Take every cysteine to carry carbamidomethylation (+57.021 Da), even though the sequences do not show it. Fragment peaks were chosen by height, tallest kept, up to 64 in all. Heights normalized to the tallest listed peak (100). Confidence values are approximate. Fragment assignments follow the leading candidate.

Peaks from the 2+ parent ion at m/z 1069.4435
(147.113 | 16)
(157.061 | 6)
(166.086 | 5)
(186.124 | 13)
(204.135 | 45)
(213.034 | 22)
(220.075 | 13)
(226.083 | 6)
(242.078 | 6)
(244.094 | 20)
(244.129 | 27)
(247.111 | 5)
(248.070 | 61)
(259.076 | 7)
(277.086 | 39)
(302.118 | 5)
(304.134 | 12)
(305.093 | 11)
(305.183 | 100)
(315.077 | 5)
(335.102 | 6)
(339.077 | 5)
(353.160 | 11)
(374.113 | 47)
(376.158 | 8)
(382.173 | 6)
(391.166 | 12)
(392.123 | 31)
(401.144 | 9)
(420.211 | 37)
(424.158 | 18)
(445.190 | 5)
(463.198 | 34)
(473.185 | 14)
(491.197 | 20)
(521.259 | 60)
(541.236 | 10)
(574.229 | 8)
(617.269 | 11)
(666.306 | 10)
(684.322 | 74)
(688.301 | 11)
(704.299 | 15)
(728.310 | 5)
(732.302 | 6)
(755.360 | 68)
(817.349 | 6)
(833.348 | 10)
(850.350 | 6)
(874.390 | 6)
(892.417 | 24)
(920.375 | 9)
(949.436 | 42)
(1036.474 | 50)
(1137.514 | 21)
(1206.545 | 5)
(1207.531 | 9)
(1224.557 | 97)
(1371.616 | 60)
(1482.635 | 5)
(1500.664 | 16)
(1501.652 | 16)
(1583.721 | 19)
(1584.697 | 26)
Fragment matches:
m/z 147.113: y1
m/z 204.135: y2
m/z 305.183: y3
m/z 420.211: y4
m/z 521.259: y5
m/z 684.322: y6
m/z 755.360: y7
m/z 892.417: y8
m/z 949.436: y9
m/z 1036.474: y10
m/z 1137.514: y11
m/z 1224.557: y12
m/z 1371.616: y13
m/z 1500.664: y14
m/z 248.070: b2
m/z 335.102: b3
m/z 392.123: b4
m/z 491.197: b5
m/z 186.124: y2-H2O
m/z 666.306: y6-H2O
m/z 1206.545: y12-H2O
m/z 1207.531: y12-NH3
m/z 1482.635: y14-H2O
m/z 374.113: b4-H2O
m/z 473.185: b5-H2O
m/z 574.229: b6-CH4SO
m/z 220.075: a2
m/z 463.198: a5
m/z 244.129: internal-SGV
m/z 247.111: internal-VM(+15.99)
m/z 259.076: internal-M(+15.99)E-H2O
m/z 277.086: internal-M(+15.99)E
m/z 304.134: internal-GVM(+15.99)
m/z 305.093: internal-CSG
m/z 353.160: internal-SGHA
m/z 391.166: internal-SGVM(+15.99)
Proposed peptides: {"SCSGVM(+15.99)EFSTSGHAYTDTGK": 0.99}
Modified residues: oxidation on M6
Formula: C87H132N24O35S2
Mass error: -0.2 ppm
Matched intensity: 80%
Bonds covered: 18 of 19
Protein's organism: Mus musculus
Order not shown by the fragments: S1-C2

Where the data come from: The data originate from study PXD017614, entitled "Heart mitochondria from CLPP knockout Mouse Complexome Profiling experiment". The sample was prepared from Mus musculus. Cleavage enzyme: trypsin. Measurements were performed with Q Exactive as the instrument. Fragments with a clear isotope pattern were recalculated as singly charged ions.